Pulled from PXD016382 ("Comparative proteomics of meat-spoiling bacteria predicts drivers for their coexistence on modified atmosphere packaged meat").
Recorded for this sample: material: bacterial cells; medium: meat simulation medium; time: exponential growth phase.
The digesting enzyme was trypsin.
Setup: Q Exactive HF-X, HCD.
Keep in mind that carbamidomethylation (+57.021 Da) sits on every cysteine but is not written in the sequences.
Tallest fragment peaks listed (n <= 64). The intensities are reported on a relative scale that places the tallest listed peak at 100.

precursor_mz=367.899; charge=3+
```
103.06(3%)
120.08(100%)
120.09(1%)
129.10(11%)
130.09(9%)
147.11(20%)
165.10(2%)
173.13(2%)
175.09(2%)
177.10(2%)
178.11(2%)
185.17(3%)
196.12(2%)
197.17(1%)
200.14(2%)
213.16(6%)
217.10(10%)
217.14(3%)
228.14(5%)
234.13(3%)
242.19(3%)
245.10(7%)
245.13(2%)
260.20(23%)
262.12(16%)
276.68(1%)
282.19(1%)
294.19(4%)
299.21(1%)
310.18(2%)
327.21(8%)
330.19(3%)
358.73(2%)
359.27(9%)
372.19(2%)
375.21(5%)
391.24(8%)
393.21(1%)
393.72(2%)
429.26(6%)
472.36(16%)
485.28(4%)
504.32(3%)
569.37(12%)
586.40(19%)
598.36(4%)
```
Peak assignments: F immonium 120.08; y1-H2O 129.10; y1-NH3 130.09; y1 147.11; y3++ 196.12; int PF-CO 217.14; int PF 245.13; y2 294.19; b3 372.19; y3 391.24; b4 485.28; y4 504.32; b5 598.36
Putative IDs:
- KQDLILPFK (prob. 55%)
- KQIIDLMLK (prob. 30%)
- another sequence or form (prob. 15%)
Observed mass: 1100.675 Da